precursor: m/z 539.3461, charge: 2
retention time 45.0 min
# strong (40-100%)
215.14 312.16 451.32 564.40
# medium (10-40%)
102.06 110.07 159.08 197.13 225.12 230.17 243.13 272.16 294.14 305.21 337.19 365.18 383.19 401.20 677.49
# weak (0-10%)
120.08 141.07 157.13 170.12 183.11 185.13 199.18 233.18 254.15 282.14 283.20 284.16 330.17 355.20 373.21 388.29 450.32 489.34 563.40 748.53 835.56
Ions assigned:
a1: 102.06
internal-SA-H2O: 141.07
internal-AI-CO: 157.13
internal-SA: 159.08
internal-AI: 185.13
a2: 215.14
b2-H2O: 225.12
b2: 243.13
internal-ISA-H2O: 254.15
internal-ISA: 272.16
tag ion: 305.21
b3-H2O: 312.16
b3: 330.17
a4: 373.21
b4-H2O: 383.19
b4: 401.20
y1: 451.32
y2: 564.40
y3: 677.49
y4: 748.53
y5: 835.56
Top hit: EISAILK(tmtpro)
Estimated confidence: 50%
Other candidates: ELSAILK(tmtpro) (50%)
These differ only by I and L, which have the same mass.
Precursor neutral mass: 1076.678 Da

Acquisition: The biological material was derived from Homo sapiens. Sample conditions: strain: PC3; fraction: 7. Peptides were generated by digestion with trypsin. Instrument: Q Exactive; fragmentation: HCD.